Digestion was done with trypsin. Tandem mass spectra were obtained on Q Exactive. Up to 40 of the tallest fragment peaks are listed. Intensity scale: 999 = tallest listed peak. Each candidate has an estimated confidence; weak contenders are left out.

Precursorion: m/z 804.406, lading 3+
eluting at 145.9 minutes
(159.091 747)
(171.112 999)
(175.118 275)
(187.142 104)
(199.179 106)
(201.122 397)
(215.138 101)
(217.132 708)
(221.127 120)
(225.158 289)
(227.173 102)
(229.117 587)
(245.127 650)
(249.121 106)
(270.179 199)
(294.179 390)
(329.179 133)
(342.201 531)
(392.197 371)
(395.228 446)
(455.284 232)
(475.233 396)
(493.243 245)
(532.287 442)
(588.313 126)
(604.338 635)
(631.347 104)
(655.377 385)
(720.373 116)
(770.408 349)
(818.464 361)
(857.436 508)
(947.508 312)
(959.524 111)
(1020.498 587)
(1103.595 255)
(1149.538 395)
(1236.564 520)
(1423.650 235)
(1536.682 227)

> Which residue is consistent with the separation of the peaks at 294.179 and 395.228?
Gap of 101.049 observed, consistent with residue mass 101.048 for threonine (T).

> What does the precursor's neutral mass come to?
(m/z − 1.00728) × 3 = 2410.196 Da.

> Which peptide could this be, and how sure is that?
GLIPFFSLNWSEYSDFLTFK - 0.99

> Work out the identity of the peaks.
159.091 -> Imm-W, 171.112 -> b2, 294.179 -> y2, 392.197 -> int. PFF, 395.228 -> y3, 655.377 -> y5, 770.408 -> y6, 857.436 -> y7, 1020.498 -> y8, 1149.538 -> y9, 1236.564 -> y10, 1536.682 -> y12

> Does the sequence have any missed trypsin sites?
None were missed.

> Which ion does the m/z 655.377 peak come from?
What appears at m/z 655.377 is y5, namely the last 5 residues (FLTFK), charge 1+.

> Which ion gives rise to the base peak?
m/z 171.112, ion b2, the first 2 residues (GL), charge 1+.

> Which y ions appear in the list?
y2, y3, y5, y6, y7, y8, y9, y10 and y12.